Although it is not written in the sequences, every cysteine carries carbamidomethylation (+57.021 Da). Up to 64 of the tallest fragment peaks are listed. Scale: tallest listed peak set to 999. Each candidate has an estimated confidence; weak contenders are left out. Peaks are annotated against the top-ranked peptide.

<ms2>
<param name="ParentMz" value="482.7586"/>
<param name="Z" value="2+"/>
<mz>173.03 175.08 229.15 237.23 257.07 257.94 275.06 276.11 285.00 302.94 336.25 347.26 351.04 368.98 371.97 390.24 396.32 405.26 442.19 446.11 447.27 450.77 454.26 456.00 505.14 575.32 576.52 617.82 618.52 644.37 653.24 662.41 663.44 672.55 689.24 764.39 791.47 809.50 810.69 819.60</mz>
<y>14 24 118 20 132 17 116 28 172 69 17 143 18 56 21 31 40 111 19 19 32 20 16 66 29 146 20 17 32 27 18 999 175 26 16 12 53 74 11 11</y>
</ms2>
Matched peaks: 175.08 -> y1 | 275.06 -> a2 | 285.00 -> b2-H2O | 347.26 -> y3 | 390.24 -> b3 | 405.26 -> y7(2+) | 505.14 -> b4 | 575.32 -> y5 | 576.52 -> y5 iso1 | 618.52 -> b5 | 644.37 -> y6-H2O | 662.41 -> y6 | 663.44 -> y6 iso1 | 791.47 -> y7-H2O | 809.50 -> y7 | 810.69 -> y7 iso1
Likeliest peptide: [Acetyl]-LFSDIATR
How sure: favoured, 80%

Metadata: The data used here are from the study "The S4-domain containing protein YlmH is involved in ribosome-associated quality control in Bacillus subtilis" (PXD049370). Organism: Bacillus subtilis subsp. subtilis str. 168. Experimental condition: strain: 168; material: cells; medium: LB; extract: anti-FLAG affinity pull-down, in-gel tryptic digest. Cleavage enzyme: trypsin. Note that the instrument was Q Exactive Plus. Fragment tolerance: 0.5 m/z.